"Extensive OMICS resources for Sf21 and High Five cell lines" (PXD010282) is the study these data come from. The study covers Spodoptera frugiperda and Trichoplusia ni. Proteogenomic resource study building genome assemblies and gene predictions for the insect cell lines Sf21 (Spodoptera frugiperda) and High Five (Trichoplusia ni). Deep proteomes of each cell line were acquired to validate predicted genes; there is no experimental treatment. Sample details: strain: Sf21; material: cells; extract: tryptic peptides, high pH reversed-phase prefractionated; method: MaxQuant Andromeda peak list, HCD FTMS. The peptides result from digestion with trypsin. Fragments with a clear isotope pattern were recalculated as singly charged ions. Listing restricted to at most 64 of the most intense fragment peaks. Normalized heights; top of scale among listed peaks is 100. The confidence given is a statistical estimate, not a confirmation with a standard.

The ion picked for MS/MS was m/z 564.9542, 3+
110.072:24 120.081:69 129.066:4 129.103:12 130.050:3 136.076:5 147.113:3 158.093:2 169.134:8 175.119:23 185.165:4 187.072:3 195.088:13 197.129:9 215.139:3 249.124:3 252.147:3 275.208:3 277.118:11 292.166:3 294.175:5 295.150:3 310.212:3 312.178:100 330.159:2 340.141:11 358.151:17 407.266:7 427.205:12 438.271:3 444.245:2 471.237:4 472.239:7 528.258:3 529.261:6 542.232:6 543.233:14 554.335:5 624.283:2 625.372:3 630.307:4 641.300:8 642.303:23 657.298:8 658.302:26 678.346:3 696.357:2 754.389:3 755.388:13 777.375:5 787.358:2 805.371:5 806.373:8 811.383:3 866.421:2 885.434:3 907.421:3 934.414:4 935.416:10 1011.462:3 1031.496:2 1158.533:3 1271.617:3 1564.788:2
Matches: {"GAPPVLFAEDEEYKK": "99%"}
Modified residues: none; Precursor mass error: +0.1 ppm; Intensity explained: 21%; Cleavages seen: 9 of 14; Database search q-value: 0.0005; Protein match: acetyl-CoA C-acetyltransferase (LOC118276445, A0A2H1V442); Precursor neutral mass: 1691.841 Da
Matched peaks: 120.08 (F immonium), 129.07 (b(2)+), 129.10 (y(1)-H2O+), 136.08 (Y immonium), 147.11 (y(1)+), 275.21 (y(2)+), 438.27 (y(3)+), 678.35 (y(5)-H2O+), 696.36 (y(5)+), 811.38 (y(6)+), 1011.46 (y(8)+), 1158.53 (y(9)+), 1271.62 (y(10)+), 1564.79 (y(13)+)